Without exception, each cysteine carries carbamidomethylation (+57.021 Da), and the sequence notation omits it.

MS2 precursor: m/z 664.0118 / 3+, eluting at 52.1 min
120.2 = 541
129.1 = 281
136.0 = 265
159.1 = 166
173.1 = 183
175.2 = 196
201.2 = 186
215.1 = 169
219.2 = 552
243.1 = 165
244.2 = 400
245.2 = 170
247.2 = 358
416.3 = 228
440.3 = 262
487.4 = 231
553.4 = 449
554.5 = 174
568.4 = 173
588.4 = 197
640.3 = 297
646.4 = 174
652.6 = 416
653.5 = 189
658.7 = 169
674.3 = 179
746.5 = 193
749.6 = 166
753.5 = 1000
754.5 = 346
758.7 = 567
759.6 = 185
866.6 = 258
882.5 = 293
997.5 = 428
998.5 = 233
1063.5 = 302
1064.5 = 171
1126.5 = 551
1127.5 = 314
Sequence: VFLDPNKLSDDGTTALAGR
Chance of being right: 99%
Molecular formula: C86H140N24O30; Calculated mass: 1989.0167 Da; Backbone bonds with an ion: 8 of 18; Order taken from the database: V1-F2, L3-D4, P5-L8, S9-D11, G12-T13, L16-G18
Peaks accounted for: {"120.2": "imm F", "175.2": "y1", "215.1": "y2-NH3", "219.2": "a2", "244.2": "y5++", "247.2": "b2", "416.3": "y4", "487.4": "y5", "588.4": "y6", "746.5": "y8", "749.6": "y15-H2O++", "758.7": "y15++", "1063.5": "y11", "1064.5": "y11 M+1"}

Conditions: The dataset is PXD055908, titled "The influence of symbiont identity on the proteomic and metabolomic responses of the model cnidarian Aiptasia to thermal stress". The sample was sourced from Exaiptasia diaphana. Sample conditions: material: host tissue fraction (symbionts removed). The proteins had been digested by trypsin. Mass spectrometer Orbitrap Fusion Lumos, fragmentation HCD. The fragment scans are low resolution (about ±0.5 m/z).